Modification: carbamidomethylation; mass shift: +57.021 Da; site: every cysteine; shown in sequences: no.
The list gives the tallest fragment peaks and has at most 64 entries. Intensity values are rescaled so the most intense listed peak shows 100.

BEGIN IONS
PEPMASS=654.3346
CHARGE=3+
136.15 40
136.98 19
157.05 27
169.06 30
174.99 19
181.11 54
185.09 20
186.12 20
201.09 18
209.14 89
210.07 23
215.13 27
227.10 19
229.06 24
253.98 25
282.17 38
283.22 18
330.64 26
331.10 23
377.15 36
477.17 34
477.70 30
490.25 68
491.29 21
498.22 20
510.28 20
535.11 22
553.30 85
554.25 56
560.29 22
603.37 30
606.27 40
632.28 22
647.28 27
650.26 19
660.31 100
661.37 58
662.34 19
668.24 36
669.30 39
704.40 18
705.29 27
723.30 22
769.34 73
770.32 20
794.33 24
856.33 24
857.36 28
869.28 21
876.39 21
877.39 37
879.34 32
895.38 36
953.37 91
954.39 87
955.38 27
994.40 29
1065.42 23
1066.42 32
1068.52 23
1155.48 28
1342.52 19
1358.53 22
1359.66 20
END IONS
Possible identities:
1) HAPAILGFSNPSTN(+0.98)SYKR, probability 0.85
2) anything else, probability 0.15
Mods: deamidation on N14
Elemental formula: C87H133N25O27
Precursor error: +0.9 ppm
Intensity explained: 49%
Peak annotations:
136.15 imm. Y
157.05 y1-H2O
174.99 y1
181.11 a2
209.14 b2
330.64 b7 2+
377.15 b4
477.17 y8 2+
490.25 b5
491.29 b5 iso1
553.30 y4
603.37 b6
647.28 b13 2+
650.26 y5-H2O
660.31 b7
668.24 y5
705.29 b14 2+
769.34 y6
770.32 y6 iso1
856.33 y7
876.39 b9-H2O
877.39 y16 2+
953.37 y8
1358.53 y12
1359.66 y12 iso1

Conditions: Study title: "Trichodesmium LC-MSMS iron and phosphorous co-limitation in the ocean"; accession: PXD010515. Sample organism: Trichodesmium erythraeum IMS101. Recorded for this sample: strain: IMS101. Protease used: trypsin. Measurements were performed with Orbitrap Fusion as the instrument. Fragments were measured at unit resolution, so match them within 0.5 m/z.